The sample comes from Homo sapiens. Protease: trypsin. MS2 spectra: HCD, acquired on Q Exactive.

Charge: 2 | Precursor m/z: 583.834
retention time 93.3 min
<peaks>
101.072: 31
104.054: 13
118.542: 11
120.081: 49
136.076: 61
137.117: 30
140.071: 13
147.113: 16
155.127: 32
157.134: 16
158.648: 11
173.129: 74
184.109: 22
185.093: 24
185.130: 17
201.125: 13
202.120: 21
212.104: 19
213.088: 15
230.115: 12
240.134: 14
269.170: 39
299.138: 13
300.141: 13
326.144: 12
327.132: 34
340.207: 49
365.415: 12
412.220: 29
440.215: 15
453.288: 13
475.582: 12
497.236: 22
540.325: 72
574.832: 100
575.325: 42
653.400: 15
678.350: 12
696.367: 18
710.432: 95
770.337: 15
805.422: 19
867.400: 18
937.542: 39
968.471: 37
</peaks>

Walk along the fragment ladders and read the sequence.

The precursor has m/z 583.834 and charge 2+, which gives a neutral mass of 1165.653 Da.

Series: y; read from: C-terminus; start: water plus a proton (19.018):
y1 155.127: +136.109 = K(+8.01)
y ion 269.170: +114.043 = perhaps N, or G + G
y ion 340.207: +71.037 = A
y ion 453.288: +113.081 = L/I
y ion 540.325: +87.037 = S
y ion 653.400: +113.075 = L/I
y ion 710.432: +57.032 = G
y ion 937.542: +227.110 = a gap consistent with L/I + N, or Q + V
Gap between the last y ion and the whole peptide (MH+): 229.12 = a gap consistent with Q + T

What the steps support is [229.12][227.110]GLSLA[114.043]K[Label:13C(6)15N(2)]; they leave the rest open. L = Leu or Ile.

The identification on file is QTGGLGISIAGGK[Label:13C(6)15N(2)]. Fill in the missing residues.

Gap 229.12 -> QT (229.106)
Gap 227.110 -> GGL (227.127)
Gap 114.043 -> GG (114.043)
Whole peptide: calculated 1165.655 Da, measured 1165.653.

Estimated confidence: 99%
Ions assigned: y1+ +K[Label:13C(6)15N(2)] = 155.127, y3+ +GG = 269.170, y4+ +A = 340.207, y5+ +I = 453.288, y6+ +S = 540.325, y7+ +I = 653.400, y8+ +G = 710.432, y11+ +GGL = 937.542, b2+ +QT = 230.115, y1-H2O+ = 137.117, b2-H2O+ = 212.104, b2-NH3+ = 213.088, b4-H2O+ = 326.144, b4-NH3+ = 327.132, b5-NH3+ = 440.215, b6-NH3+ = 497.236, b8-H2O+ = 696.367, a1+ = 101.072, a2+ = 202.120, precursor-H2O++ = 574.832, precursor-NH3++ = 575.325, int IA-CO = 157.134, int IS-CO = 173.129, int IA = 185.130, int IS = 201.125